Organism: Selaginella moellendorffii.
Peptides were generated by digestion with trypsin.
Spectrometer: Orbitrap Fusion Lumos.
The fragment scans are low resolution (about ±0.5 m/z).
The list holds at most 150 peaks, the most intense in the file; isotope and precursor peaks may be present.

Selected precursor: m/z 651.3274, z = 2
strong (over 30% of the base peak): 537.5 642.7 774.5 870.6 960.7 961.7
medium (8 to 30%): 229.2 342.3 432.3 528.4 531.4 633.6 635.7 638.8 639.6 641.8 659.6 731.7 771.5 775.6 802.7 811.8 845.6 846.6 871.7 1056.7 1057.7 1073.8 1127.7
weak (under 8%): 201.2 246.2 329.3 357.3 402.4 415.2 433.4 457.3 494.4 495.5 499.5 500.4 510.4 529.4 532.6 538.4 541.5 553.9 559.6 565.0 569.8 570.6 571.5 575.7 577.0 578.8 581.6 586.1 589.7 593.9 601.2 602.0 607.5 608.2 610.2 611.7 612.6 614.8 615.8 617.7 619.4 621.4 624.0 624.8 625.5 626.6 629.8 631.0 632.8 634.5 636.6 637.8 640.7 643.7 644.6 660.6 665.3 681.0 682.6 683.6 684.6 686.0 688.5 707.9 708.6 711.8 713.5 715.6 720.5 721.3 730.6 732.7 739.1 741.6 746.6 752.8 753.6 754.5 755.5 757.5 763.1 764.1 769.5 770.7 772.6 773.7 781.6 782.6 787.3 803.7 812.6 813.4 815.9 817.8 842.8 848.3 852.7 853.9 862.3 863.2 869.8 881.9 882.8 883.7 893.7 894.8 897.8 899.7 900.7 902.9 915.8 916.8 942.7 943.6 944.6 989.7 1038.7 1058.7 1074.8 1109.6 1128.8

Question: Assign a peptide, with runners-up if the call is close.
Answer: DLIDADQVWAR - 0.99

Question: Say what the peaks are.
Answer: {"960.7": "y8", "537.5": "y9++", "870.6": "b8", "774.5": "y6", "961.7": "y8 M+1", "642.7": "precursor-H2O++", "432.3": "y3", "1056.7": "b9", "531.4": "y4", "845.6": "y7", "528.4": "b5", "1073.8": "y9", "1127.7": "b10", "1057.7": "b9 M+1", "871.7": "b8 M+1", "771.5": "b7", "659.6": "y5", "342.3": "b3", "846.6": "y7 M+1", "775.6": "y6 M+1", "229.2": "b2", "1074.8": "y9 M+1", "246.2": "y2", "532.6": "y4 M+1", "433.4": "y3 M+1", "1128.8": "b10 M+1", "457.3": "b4", "772.6": "b7 M+1", "529.4": "b5 M+1", "625.5": "b6-H2O", "757.5": "y6-NH3", "660.6": "y5 M+1", "510.4": "b5-H2O"}

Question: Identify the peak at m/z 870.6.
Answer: Identity of m/z 870.6: b8 - the first 8 residues (DLIDADQV), charge 1+.

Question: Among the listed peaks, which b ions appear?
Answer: b2, b3, b4, b5, b7, b8, b9 and b10.

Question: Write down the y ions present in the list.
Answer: y2, y3, y4, y5, y6, y7, y8 and y9.

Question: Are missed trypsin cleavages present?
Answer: It has none.